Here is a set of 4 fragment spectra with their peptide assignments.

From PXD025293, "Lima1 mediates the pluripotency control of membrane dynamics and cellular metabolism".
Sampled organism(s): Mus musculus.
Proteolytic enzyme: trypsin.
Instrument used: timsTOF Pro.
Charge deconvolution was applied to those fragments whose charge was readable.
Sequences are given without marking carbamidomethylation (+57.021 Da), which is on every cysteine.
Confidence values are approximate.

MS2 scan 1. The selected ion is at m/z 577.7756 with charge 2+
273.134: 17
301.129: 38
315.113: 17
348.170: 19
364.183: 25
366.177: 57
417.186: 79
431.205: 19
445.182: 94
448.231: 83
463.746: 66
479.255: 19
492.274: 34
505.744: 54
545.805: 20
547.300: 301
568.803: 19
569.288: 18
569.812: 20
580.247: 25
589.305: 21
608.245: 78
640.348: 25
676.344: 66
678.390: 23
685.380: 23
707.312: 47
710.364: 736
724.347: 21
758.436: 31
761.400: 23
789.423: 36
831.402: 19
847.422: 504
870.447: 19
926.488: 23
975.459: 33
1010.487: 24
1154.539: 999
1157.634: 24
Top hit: SGYHYVCLR
Confidence: near certain, 99%
Peak identities: 1154.539: p, 710.364: y5, 847.422: y6, 547.300: y4, 445.182: b4, 448.231: y3, 417.186: a4, 608.245: b5, 505.744: y7^2, 707.312: b6, 301.129: int. YH, 580.247: a5, 1010.487: y7, 431.205: y3-17, 273.134: int. YH-28

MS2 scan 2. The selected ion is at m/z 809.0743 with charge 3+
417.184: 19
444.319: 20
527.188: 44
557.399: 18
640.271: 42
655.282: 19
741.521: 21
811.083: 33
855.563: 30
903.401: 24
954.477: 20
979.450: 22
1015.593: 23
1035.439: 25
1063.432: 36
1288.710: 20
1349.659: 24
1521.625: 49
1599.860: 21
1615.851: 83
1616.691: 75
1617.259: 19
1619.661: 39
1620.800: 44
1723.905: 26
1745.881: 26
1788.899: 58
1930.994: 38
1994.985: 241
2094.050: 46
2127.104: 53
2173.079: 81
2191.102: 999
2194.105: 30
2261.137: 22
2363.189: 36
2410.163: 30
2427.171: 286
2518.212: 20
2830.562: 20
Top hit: YAPVSYM[Oxidation]HTACLCNAIIALLK
Confidence: near certain, 99%
Peak identities: 2191.102: y19, 1994.985: y17, 2173.079: y19-18, 2127.104: y19-64, 2094.050: y18, 1930.994: y17-64, 855.563: y8, 1015.593: y9, 741.521: y7, 1288.710: y11, 954.477: y16^2, 444.319: y4, 557.399: y5

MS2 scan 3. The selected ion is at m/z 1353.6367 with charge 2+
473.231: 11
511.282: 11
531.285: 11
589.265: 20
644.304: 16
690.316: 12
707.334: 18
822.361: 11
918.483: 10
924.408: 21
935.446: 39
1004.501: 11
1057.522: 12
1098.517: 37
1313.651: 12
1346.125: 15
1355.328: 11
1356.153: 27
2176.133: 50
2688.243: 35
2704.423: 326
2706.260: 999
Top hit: LCDSLTSFSQNLELYLDTTNM[Oxidation]PK
Confidence: very likely, 90%
Peak identities: 2706.260: p, 935.446: y8, 1098.517: y9, 924.408: b8, 589.265: b5, 707.334: y6, 690.316: b6, 822.361: y7

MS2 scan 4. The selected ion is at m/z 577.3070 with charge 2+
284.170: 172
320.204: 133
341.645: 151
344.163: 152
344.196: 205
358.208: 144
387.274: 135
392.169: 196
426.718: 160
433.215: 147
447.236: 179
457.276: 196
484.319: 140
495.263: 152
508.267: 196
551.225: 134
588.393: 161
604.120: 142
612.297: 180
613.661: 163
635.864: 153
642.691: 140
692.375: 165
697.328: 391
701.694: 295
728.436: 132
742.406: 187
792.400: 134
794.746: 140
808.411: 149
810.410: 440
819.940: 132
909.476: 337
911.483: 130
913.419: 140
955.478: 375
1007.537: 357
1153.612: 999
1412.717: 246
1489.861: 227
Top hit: FPVLSYYHK
Confidence: near certain, 99%
Peak identities: 810.410: y6, 697.328: y5, 909.476: y7, 344.196: b3, 457.276: b4, 447.236: y3, 284.170: y2, 551.225: int. SYYH, 792.400: y6-18